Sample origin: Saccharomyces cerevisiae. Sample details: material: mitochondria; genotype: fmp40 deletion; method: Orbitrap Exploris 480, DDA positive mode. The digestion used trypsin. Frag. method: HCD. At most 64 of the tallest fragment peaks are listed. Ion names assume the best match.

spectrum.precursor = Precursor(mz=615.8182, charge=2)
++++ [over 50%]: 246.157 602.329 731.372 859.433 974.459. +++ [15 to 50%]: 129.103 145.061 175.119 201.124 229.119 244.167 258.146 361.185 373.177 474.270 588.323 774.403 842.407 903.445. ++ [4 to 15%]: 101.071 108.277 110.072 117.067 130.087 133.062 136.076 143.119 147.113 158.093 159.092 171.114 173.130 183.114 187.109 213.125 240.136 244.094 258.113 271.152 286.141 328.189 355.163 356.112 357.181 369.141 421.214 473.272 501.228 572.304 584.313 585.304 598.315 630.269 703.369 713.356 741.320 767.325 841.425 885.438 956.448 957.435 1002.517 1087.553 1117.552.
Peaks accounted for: [(129.103, "y1-H2O"), (130.087, "y1-NH3"), (147.113, "y1"), (201.124, "a2"), (229.119, "b2"), (244.167, "y2"), (328.189, "b3"), (473.272, "y5"), (584.313, "y6-H2O"), (703.369, "y7"), (774.403, "y8"), (885.438, "y9-H2O"), (903.445, "y9"), (1002.517, "y10"), (1117.552, "y11")]
Candidate: LDVEATETGAPK
Reliability: 99%
Modifications: none
Calculated mass: 1229.6139 Da
Error: +6.4 ppm
Intensity explained: 22%
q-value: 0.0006
Taxon: Saccharomyces cerevisiae
Measured neutral mass: 1229.622 Da
Cleavage: one end was not made by the enzyme
Residues the ladder does not order: T6-E7, T8-A10